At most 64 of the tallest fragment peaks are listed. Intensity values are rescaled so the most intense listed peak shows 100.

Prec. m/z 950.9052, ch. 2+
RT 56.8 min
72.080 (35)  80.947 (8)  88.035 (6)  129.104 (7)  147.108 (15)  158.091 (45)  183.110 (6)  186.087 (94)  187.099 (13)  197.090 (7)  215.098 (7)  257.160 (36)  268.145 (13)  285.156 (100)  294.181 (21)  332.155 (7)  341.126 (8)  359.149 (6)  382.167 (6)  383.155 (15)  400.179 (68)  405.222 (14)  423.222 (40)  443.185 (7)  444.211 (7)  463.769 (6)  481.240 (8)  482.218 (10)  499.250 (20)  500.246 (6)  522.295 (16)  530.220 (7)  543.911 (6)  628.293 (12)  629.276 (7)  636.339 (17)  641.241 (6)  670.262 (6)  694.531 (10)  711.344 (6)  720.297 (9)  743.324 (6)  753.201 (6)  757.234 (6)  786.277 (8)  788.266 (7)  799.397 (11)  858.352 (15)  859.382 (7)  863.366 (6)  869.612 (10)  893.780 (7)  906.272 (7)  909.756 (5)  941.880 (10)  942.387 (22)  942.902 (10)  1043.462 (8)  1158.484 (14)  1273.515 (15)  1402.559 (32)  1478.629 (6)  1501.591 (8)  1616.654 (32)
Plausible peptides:
1. NAVDVEDDDEYNVEFK 0.99
Calculated mass: 1899.8010 Da; Precursor error: -2.7 ppm; Explained intensity: 70%; Cleavages seen: 12 of 15; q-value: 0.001; Source protein: PGF-CTERM sorting domain-containing protein (HFX_2459, I3R7D4); Observed mass: 1899.796 Da; Cleavage: one end was not made by the enzyme; Residues whose order the peaks leave open: N1-A2, D9-E10, F15-K16
Assigned peaks:
72.080  imm V
129.104  y(1)-H2O
158.091  a(2)
186.087  b(2)
257.160  a(3)
285.156  b(3)
294.181  y(2)
382.167  b(4)-H2O
383.155  b(4)-NH3
400.179  b(4)
423.222  y(3)
481.240  b(5)-H2O
482.218  b(5)-NH3
499.250  b(5)
522.295  y(4)
628.293  b(6)
636.339  y(5)
743.324  b(7)
799.397  y(6)
858.352  b(8)
942.387  parent-NH3++
1043.462  y(8)
1158.484  y(9)
1273.515  y(10)
1402.559  y(11)
1616.654  y(13)

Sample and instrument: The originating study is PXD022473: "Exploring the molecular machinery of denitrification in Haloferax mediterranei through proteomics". The sample comes from Haloferax mediterranei ATCC 33500. Recorded for this sample: strain: R-4 (ATCC 33500); material: membrane fraction (detergent micelles); genotype: wild type; treatment: anaerobic with 50 mM nitrate (denitrifying); time: 6 days anaerobic incubation; medium: 20% salt water with 0.5% yeast extract; extract: Triton X-100 solubilised membrane proteins; method: reversed-phase peptide LC, positive ESI QTOF, Auto MS/MS. The proteins were cleaved with trypsin. Fragmentation used: CID.